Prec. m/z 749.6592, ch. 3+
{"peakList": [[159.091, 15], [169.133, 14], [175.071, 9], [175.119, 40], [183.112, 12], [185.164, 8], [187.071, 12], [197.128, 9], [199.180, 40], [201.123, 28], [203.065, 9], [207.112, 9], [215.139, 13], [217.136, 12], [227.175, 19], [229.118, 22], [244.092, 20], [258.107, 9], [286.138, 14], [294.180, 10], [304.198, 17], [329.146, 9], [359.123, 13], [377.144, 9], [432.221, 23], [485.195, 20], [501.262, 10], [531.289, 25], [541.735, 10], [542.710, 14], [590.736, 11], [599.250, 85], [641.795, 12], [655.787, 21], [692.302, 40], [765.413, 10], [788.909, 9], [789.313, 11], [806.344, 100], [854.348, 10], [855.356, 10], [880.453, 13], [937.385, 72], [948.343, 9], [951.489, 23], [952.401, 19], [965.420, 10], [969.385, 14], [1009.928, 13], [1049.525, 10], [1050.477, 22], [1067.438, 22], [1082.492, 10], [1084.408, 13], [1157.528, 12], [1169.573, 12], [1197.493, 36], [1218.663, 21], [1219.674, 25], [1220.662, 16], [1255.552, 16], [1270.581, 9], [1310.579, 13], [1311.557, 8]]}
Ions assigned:
- 175.119: y1
- 432.221: y3
- 531.289: y4
- 692.302: y5
- 806.344: y6
- 937.385: y7
- 1050.477: y8
- 952.401: y15^2
- 1009.928: y16^2
- 1067.438: y17^2
- 229.118: b2
- 541.735: b9^2
- 1197.493: b10
- 599.250: b10^2
- 1310.579: b11
- 655.787: b11^2
- 789.313: y6-NH3
- 590.736: b10-NH3^2
- 201.123: a2
- 258.107: internal QE
Peptide: IDDGHRLC[Carboxymethyl]NDLMNC[Carboxymethyl]VQER
Conf.: 99%
Formula: C88H143N29O34S3; Calculated monoisotopic mass: 2245.9514 Da; Error: +1.9 ppm; Explained intensity: 51%; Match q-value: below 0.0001; Protein: Protein kinase C and casein kinase substrate in neurons protein 1 (PACSIN1, F7A7B8); Protein positions: 32-49; Precursor neutral mass: 2245.956 Da

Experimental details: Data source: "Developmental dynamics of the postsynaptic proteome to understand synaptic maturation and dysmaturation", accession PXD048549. Species listed for the study: Callithrix jacchus and Mus musculus. Conditions of this sample: health: normal; time: adult; extract: postsynaptic density fraction. Digestion of the proteins employed trypsin. Measured on Q Exactive HF-X (HCD).